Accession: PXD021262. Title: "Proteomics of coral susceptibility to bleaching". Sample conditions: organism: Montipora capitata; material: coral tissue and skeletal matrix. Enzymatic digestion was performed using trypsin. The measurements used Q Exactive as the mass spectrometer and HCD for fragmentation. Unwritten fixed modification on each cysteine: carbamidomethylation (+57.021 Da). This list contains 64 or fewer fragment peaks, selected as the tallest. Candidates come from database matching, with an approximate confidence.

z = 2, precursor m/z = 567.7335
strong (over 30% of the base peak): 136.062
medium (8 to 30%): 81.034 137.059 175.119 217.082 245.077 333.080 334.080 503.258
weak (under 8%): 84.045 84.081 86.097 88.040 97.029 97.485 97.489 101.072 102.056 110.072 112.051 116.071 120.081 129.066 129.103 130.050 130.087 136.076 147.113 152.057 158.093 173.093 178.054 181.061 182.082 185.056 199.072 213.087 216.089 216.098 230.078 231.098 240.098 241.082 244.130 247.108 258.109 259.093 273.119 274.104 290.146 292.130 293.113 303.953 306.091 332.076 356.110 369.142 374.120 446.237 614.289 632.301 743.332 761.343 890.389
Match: DEEEEGGVDR
Certainty: almost certain
Modified residues: none; Elemental formula: C43H67N13O23; Calculated monoisotopic mass: 1133.4473 Da; Matched intensity: 25%; Bonds covered: 7 of 9; Neutral mass: 1133.452 Da; Specificity: one end was not made by the enzyme
Ions assigned:
y(1)	175.119
y(2)	290.146
y(4)	446.237
y(5)	503.258
y(6)	632.301
y(7)	761.343
y(8)	890.389
b(2)	245.077
b(3)	374.120
y(1)-NH3	158.093
y(2)-NH3	273.119
y(6)-H2O	614.289
y(7)-H2O	743.332
b(3)-H2O	356.110
a(1)	88.040
a(2)	217.082
imm. E-H2O	84.045
imm. E	102.056